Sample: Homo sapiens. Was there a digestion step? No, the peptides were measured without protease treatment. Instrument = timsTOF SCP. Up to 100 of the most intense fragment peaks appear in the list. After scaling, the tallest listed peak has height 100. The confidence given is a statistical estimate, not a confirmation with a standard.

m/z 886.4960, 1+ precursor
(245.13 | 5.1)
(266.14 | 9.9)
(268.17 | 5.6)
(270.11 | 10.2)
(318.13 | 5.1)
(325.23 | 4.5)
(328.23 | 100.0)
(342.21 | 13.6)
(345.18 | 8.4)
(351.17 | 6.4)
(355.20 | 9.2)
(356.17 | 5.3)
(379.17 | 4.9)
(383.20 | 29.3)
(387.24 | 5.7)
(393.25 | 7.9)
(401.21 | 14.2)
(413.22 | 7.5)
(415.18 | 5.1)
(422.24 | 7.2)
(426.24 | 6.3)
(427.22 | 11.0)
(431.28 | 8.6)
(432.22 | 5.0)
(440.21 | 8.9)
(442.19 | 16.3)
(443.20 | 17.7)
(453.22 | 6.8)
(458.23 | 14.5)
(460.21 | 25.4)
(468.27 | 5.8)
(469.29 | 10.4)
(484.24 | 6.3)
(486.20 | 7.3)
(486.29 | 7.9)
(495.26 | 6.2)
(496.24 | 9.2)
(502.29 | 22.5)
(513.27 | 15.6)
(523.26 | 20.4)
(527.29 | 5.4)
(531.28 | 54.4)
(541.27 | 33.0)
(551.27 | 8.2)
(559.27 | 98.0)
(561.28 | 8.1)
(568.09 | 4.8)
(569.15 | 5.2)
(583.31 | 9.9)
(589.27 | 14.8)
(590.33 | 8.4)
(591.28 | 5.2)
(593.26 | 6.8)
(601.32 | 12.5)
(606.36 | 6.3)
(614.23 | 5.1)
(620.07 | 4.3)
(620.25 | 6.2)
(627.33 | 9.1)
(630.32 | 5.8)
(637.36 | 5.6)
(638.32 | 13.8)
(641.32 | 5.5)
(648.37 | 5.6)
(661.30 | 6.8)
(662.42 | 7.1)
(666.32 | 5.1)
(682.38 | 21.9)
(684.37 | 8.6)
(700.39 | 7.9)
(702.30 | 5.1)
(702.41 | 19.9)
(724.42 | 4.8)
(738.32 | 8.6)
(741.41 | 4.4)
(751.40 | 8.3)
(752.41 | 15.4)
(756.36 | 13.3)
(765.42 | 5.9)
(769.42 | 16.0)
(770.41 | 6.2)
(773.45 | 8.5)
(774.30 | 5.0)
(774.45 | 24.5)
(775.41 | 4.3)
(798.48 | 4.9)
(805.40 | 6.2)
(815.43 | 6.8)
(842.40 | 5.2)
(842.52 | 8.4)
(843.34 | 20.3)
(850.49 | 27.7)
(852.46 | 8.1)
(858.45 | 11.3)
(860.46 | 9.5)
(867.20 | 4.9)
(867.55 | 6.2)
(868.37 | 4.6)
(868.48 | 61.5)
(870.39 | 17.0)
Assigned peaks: y3+ (328.23); y5+ (486.29); y6+ (601.32); y7+ (700.39); b4+ (401.21); b5+ (458.23); b6+ (559.27); b8+ (769.42); y5-H2O+ (468.27); y6-H2O+ (583.31); y7-H2O+ (682.38); b4-H2O+ (383.20); b5-H2O+ (440.21); b6-H2O+ (541.27); b7-H2O+ (638.32); b8-H2O+ (751.40); a6+ (531.28); p-H2O+ (868.48)
Likeliest peptide: SVVDGTPLV (0.99)
PTMs: none
Elemental formula: C39H67N9O14
Mass error: +9.0 ppm
Bond coverage: 6 of 8
Protein: Protein O-GlcNAcase (OGA, O60502)
Protein's organism: Homo sapiens
Order taken from the database: S1-V2, P7-L8